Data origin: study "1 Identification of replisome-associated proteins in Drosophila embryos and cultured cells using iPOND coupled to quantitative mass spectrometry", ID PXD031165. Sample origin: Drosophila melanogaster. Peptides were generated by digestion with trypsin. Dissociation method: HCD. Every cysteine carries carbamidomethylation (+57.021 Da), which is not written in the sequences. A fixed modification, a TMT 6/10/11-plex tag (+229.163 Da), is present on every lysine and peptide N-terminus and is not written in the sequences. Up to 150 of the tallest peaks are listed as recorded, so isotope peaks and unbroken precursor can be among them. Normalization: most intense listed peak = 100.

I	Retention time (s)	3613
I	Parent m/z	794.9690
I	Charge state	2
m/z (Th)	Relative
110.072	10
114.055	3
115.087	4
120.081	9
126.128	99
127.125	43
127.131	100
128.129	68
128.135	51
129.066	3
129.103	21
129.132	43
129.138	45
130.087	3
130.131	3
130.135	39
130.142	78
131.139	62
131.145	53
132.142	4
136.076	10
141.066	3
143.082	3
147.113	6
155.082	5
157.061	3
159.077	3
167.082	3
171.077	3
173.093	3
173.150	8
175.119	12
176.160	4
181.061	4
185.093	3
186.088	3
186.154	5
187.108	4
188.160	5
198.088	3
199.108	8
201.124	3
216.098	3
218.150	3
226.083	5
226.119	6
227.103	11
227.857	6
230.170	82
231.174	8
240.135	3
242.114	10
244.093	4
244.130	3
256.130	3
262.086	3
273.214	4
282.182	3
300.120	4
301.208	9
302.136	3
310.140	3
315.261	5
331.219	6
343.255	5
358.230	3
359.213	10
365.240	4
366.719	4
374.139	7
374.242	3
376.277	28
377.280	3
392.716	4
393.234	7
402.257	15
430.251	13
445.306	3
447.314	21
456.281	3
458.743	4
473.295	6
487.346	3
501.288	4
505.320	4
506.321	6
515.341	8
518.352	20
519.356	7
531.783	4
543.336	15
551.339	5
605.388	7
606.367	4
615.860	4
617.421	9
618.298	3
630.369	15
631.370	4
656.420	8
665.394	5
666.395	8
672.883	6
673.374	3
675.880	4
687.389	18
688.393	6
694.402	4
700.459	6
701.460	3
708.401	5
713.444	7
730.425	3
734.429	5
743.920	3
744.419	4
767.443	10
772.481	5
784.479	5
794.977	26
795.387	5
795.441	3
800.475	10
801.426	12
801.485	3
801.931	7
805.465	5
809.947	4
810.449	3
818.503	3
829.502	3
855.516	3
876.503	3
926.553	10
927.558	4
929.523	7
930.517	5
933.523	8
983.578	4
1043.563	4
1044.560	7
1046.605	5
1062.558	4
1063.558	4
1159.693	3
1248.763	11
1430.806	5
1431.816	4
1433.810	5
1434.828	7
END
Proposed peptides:
1. EALLGAAQTEK: 99%
Elemental formula: C64[13C]8H123N15[15N]2O22
Share of listed intensity explained: 59%
Bond coverage: 10 of 10
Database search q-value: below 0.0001
Protein match: Rho GDP-dissociation inhibitor 3 (RhoGDI, Q9VW59)
Residues: 48-58
Precursor neutral mass: 1587.923 Da
Order not shown by the fragments: none
Ion assignments:
- reporter ion, 126.128
- reporter ion, 127.125
- reporter ion, 127.131
- reporter ion, 128.129
- reporter ion, 128.135
- reporter ion, 129.132
- reporter ion, 129.138
- reporter ion, 130.131
- reporter ion, 130.135
- reporter ion, 130.142
- reporter ion, 131.139
- reporter ion, 131.145
- reporter ion iso1, 132.142
- tag ion, 230.170
- tag ion iso1, 231.174
- a1, 331.219
- b1, 359.213
- y1, 376.277
- y1 iso1, 377.280
- a2, 402.257
- b2, 430.251
- y2, 505.320
- a3, 515.341
- b3, 543.336
- y3, 606.367
- b4, 656.420
- b5, 713.444
- y4, 734.429
- b6, 784.479
- y5, 805.465
- b7, 855.516
- y6, 876.503
- y7, 933.523
- b8, 983.578
- y8, 1046.605
- y9, 1159.693